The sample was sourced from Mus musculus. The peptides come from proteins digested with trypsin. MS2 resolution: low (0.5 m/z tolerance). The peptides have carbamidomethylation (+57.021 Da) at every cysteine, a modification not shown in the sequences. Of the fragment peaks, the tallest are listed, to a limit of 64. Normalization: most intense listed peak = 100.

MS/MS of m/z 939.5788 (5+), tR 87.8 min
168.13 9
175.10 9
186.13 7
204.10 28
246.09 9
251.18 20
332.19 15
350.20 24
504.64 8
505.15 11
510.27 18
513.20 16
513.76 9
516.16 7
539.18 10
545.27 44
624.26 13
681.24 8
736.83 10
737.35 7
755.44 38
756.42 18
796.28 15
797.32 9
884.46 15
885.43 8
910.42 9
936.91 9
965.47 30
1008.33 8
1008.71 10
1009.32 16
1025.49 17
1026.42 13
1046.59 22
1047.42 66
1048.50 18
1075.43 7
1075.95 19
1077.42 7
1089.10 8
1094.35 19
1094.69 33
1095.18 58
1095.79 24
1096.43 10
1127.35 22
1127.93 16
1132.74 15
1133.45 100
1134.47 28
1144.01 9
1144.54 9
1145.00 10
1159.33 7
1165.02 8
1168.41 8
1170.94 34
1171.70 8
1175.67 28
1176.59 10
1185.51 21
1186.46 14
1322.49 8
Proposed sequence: HLVCNGDNDCLDGSDESDCEDVRVTEDDCHQYEPIPGSER
Est. probability: 0.99
Mods: only the fixed ones
Calculated mass: 4692.8606 Da
Matched intensity: 52%
Cleavages seen: 18 of 39
Species: Mus musculus
Observed mass: 4692.858 Da
Fragment ions: y1 at 175.10; y5 at 545.27; y7 at 755.44; y8 at 884.46; y9 at 1047.42; y10 at 1175.67; y12++ at 736.83; y19++ at 1144.01; y26+++ at 1046.59; y30+++ at 1170.94; b2 at 251.18; b3 at 350.20; b4 at 510.27; b5 at 624.26; b6 at 681.24; b7 at 796.28; b8 at 910.42; b9 at 1025.49; b9++ at 513.20; b10 at 1185.51; b3-H2O at 332.19; b10-NH3 at 1168.41; y25+++ or b9-NH3 at 1008.33; y28+++ or y18++ at 1094.69; y7 M+1 at 756.42; b7 M+1 at 797.32; y8 M+1 at 885.43; b9 M+1 at 1026.42; y9 M+1 at 1048.50; y10 M+1 at 1176.59; b10 M+1 at 1186.46